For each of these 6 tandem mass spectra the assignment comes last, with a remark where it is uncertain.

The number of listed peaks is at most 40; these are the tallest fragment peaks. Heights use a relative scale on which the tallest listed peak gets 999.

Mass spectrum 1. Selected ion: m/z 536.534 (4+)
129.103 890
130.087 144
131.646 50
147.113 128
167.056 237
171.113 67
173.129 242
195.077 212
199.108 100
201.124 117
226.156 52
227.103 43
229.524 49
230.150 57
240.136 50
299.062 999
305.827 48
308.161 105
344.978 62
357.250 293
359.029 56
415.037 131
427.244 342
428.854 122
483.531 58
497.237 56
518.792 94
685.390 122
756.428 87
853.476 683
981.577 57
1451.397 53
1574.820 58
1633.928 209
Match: NPTVTKES(+79.97)PKKPAAQEPLK
Confidence in the match: 75%
Competing matches: NPTVT(+79.97)KESPKKPAAQEPLK (10%); NPT(+79.97)VTKESPKKPAAQEPLK (5%)
From protein: Nuclear pore complex protein Nup153 (A0A913YFR3); Observed mass: 2142.107 Da
Interpreted peaks (top candidate): 129.103 is y1-H2O, 853.476 is y8, 427.244 is y8^2, 357.250 is y3, 195.077 is b2-NH3, 1633.928 is y15-H3PO4, 130.087 is y1-NH3, 147.113 is y1, 685.390 is y6, 756.428 is y7, 981.577 is y9, 497.237 is int PAAQE, 240.136 is int PAA

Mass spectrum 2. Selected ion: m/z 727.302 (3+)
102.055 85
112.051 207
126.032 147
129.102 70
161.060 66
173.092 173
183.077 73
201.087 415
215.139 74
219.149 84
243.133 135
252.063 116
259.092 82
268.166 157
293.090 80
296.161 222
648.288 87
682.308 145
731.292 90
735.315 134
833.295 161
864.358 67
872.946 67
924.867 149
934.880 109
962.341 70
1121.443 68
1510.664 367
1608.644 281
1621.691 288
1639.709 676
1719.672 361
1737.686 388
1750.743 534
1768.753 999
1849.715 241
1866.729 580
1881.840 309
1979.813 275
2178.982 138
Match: EAIEEFNKEQESESSS(+79.97)EK
Confidence in the match: 45%
Competing matches: EAIEEFNKEQESES(+79.97)SSEK (25%); EAIEEFNKEQESESS(+79.97)SEK (25%)
From protein: Nucleolar protein 56 (A0A913Y311); Observed mass: 2178.884 Da
Interpreted peaks (top candidate): 1768.753 is y15-H3PO4, 1639.709 is y14-H3PO4, 1866.729 is y15, 201.087 is b2, 1737.686 is y14, 1510.664 is y13-H3PO4, 1719.672 is y14-H2O, 1881.840 is y16-H3PO4, 1608.644 is y13, 1979.813 is y16, 1849.715 is y15-NH3, 296.161 is b3-H2O, 173.092 is a2, 833.295 is y7, 924.867 is y15-H2O^2, 682.308 is y12-H3PO4^2, 243.133 is int IE, 735.315 is y7-H3PO4, 731.292 is y12^2, 648.288 is y6-H3PO4, 102.055 is a1, 259.092 is int EE, 215.139 is int IE-CO, 183.077 is b2-H2O, 962.341 is y8, 129.102 is y1-H2O, 864.358 is y8-H3PO4

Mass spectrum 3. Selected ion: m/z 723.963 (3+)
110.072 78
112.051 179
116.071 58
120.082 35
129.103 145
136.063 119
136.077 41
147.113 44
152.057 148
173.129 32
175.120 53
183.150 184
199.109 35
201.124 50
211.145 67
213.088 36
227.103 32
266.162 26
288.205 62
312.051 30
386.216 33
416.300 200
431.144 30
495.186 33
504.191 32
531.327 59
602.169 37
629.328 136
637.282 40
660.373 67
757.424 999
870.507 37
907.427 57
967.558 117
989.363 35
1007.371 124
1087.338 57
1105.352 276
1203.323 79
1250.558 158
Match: KHDS(+79.97)DS(+79.97)EEDPLPEDLRK
Confidence in the match: 99%
Modifications: phosphorylation on S4 and phosphorylation on S6; From protein: Replication factor C subunit 1 (A0A913YML9); Observed mass: 2168.867 Da; Order not fixed by the main ion series: K1-H2, D3-D9, L15-R16
Interpreted peaks: 757.424 is y6, 1105.352 is b9-H3PO4, 416.300 is y3, 183.150 is int PL-CO, 129.103 is y1-H2O, 967.558 is y8, 1203.323 is b9, 110.072 is immonium H, 211.145 is int PL, 660.373 is y5, 531.327 is y4, 147.113 is y1, 602.169 is b9^2, 870.507 is y7, 213.088 is int DP, 199.109 is int PE-CO, 227.103 is int PE, 431.144 is b7-H3PO4^2, 266.162 is b2

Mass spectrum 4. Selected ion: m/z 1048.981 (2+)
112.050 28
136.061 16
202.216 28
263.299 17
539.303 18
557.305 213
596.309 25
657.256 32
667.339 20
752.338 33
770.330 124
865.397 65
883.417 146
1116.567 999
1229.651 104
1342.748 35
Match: S(+79.97)EAGSDQLIPSFIDPSTPR
Confidence in the match: 35%
Competing matches: SEAGS(+79.97)DQLIPSFIDPSTPR (25%); something else (40%)
Observed mass: 2095.947 Da
Interpreted peaks (top candidate): 1116.567 is y10, 557.305 is y5, 883.417 is b9-H3PO4, 770.330 is b8-H3PO4, 1229.651 is y11, 1342.748 is y12, 657.256 is b7-H3PO4, 539.303 is y5-H2O

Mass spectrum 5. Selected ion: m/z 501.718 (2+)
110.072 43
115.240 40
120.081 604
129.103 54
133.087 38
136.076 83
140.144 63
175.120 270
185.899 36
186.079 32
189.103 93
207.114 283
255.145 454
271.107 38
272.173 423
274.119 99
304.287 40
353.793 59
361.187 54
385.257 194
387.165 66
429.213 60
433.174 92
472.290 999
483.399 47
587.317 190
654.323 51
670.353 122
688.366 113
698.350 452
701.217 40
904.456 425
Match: S(+79.97)FTDSLPR
Confidence in the match: 95%
Modifications: phosphorylation on S1; From protein: DOCKER domain-containing protein (A0A913XVU0); Observed mass: 1001.421 Da; Order not fixed by the main ion series: S1-F2
Interpreted peaks: 472.290 is y4, 120.081 is immonium F, 255.145 is y2-NH3, 272.173 is y2, 175.120 is y1, 385.257 is y3, 587.317 is y5, 670.353 is y6-H2O, 688.366 is y6, 433.174 is b4-H3PO4

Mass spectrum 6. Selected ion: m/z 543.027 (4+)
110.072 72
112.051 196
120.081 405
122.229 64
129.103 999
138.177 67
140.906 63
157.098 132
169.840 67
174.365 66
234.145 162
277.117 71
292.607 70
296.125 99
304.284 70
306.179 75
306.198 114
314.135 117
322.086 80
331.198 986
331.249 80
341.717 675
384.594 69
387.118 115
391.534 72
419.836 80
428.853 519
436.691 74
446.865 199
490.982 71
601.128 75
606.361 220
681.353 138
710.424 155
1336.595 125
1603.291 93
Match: KVS(+79.97)KDVAPSEAEEIFKPSK
Confidence in the match: 60%
Competing matches: something else (40%)
Observed mass: 2168.079 Da
Interpreted peaks: 129.103 is y1-H2O, 331.198 is y3, 120.081 is immonium F, 606.361 is y5, 234.145 is y2, 710.424 is b7-H3PO4, 681.353 is y12^2, 157.098 is y3-H2O^2, 314.135 is int PSE, 296.125 is int PSE-H2O

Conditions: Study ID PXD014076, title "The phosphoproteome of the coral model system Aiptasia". Sample species: Exaiptasia diaphana. Urea lysis, FASP trypsin/Lys-C digestion, high pH reversed-phase fractionation, TiO2 phosphopeptide enrichment, nanoLC on C18 with Q Exactive HF (DDA) or Orbitrap Fusion Lumos (DIA). Digestion of the proteins employed trypsin. Multiply charged fragments may be listed at their singly charged m/z, since the data were charge-deconvoluted.